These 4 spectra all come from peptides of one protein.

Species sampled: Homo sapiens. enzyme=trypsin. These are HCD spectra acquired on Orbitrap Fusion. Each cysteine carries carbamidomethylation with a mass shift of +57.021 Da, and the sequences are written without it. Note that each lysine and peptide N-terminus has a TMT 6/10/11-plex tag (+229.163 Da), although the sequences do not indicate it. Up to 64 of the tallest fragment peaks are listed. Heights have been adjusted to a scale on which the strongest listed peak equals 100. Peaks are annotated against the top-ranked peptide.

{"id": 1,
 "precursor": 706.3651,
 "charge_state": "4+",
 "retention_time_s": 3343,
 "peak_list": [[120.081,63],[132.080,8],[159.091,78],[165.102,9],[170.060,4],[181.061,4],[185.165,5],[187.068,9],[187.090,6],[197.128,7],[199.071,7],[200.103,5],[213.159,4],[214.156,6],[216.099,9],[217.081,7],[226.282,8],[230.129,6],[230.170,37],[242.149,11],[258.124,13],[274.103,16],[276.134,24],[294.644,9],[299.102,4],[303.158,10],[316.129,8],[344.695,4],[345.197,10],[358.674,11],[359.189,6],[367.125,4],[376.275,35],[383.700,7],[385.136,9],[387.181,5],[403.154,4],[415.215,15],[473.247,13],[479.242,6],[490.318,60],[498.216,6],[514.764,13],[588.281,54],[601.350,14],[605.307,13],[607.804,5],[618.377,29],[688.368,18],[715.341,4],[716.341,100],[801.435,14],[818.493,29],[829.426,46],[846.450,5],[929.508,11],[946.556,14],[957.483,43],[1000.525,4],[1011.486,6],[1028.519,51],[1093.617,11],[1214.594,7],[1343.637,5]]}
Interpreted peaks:
immonium F: 120.081
immonium W: 159.091
int(ES-H2O): 199.071
int(QA): 200.103
int(QL-CO): 214.156
int(SQ): 216.099
int(ES): 217.081
int(AW-CO): 230.129
whole tag: 230.170
int(QL): 242.149
int(AW): 258.124
int(SEG): 274.103
int(FQ): 276.134
int(WE): 316.129
y4-NH3++: 344.695
b1+: 345.197
y1+: 376.275
y2+: 490.318
b3+: 588.281
y3-NH3+: 601.350
y3+: 618.377
y10-NH3++: 688.368
b4+: 716.341
y5+: 818.493
b5+: 829.426
y6+: 946.556
b6+: 957.483
a7+: 1000.525
b7-NH3+: 1011.486
b7+: 1028.519
y7+: 1093.617
b8+: 1214.594
b9+: 1343.637
Match: DQDQLQAWESEGLFQISQNK (99%)

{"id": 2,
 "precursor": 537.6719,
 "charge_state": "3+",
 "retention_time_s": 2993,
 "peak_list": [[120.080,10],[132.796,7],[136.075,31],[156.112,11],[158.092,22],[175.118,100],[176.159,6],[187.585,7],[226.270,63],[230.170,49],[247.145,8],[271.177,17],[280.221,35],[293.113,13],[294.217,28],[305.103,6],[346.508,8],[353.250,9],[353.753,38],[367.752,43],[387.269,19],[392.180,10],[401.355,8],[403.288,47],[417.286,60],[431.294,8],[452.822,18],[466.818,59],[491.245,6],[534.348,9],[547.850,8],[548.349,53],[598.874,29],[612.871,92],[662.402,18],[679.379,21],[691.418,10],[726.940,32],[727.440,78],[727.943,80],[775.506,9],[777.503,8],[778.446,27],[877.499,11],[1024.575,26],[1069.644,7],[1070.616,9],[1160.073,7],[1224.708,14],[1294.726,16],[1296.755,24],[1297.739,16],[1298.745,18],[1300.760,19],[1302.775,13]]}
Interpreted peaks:
immonium F: 120.080
immonium Y: 136.075
y1-NH3+: 158.092
y1+: 175.118
whole tag: 230.170
int(FV): 247.145
y2-NH3+: 271.177
int(YE): 293.113
b1++: 294.217
b2++: 367.752
y3+: 387.269
int(VYE): 392.180
b3++: 417.286
b4++: 466.818
int(VVYE): 491.245
b5++: 548.349
b6++: 612.871
b7++: 662.402
y5+: 679.379
y6+: 778.446
y7+: 877.499
y8+: 1024.575
Match: KFVVYEVLR (99%)

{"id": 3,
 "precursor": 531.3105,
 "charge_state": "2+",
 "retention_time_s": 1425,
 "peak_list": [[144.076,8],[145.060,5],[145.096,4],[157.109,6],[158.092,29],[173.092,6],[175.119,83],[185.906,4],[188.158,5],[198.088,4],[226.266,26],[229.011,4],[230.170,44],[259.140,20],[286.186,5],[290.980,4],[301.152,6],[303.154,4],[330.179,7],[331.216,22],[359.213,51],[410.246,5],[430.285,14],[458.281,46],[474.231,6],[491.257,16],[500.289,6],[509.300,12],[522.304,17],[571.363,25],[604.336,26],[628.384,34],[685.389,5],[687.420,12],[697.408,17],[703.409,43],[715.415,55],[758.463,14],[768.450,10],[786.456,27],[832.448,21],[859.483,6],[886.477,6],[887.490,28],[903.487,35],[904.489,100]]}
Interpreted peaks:
int(GS): 145.060
int(AT-CO): 145.096
y1-H2O+: 157.109
y1-NH3+: 158.092
int(AT): 173.092
y1+: 175.119
whole tag: 230.170
y2-NH3+: 259.140
y3-NH3+: 330.179
a1+: 331.216
b1+: 359.213
a2+: 430.285
b2+: 458.281
y5-NH3+: 474.231
y5+: 491.257
p-H2O++: 522.304
b3+: 571.363
y6+: 604.336
b4+: 628.384
y7-H2O+: 685.389
a5+: 687.420
b5-H2O+: 697.408
y7+: 703.409
b5+: 715.415
a6+: 758.463
b6-H2O+: 768.450
b6+: 786.456
b7+: 887.490
Match: EVLGSATR (99%)

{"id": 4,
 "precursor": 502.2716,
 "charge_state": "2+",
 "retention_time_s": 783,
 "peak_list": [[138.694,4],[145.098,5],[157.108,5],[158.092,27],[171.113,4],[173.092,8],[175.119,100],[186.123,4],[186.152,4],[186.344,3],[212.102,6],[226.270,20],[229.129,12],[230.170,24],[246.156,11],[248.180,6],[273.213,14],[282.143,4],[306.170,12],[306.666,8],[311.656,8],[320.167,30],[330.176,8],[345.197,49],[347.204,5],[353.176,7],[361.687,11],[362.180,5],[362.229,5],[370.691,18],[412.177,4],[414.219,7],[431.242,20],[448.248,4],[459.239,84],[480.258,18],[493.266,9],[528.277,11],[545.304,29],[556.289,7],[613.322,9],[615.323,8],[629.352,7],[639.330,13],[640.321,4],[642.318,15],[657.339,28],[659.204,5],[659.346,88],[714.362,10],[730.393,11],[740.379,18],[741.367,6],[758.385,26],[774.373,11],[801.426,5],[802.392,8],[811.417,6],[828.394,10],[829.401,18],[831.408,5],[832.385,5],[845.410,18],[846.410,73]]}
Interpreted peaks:
int(TA-CO): 145.098
y1-H2O+: 157.108
y1-NH3+: 158.092
int(TA): 173.092
y1+: 175.119
int(NP): 212.102
y2-NH3+: 229.129
whole tag: 230.170
y2+: 246.156
y6++: 330.176
b1+: 345.197
y3+: 347.204
a2+: 431.242
y4+: 448.248
b2+: 459.239
p-H2O++: 493.266
y5-NH3+: 528.277
y5+: 545.304
b3+: 556.289
b4-H2O+: 639.330
b4-NH3+: 640.321
y6-NH3+: 642.318
b4+: 657.339
y6+: 659.346
a5+: 730.393
b5-H2O+: 740.379
b5-NH3+: 741.367
b5+: 758.385
b6-H2O+: 811.417
Match: DNPTTAR (99%)

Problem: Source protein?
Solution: UDP-N-acetylhexosamine pyrophosphorylase (UAP1, Q16222).

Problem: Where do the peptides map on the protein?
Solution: EVLGSATR (75-82), DQDQLQAWESEGLFQISQNK (83-102), KFVVYEVLR (391-399), DNPTTAR (416-422).

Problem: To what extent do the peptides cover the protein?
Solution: 44 of the 522 residues, or 8%.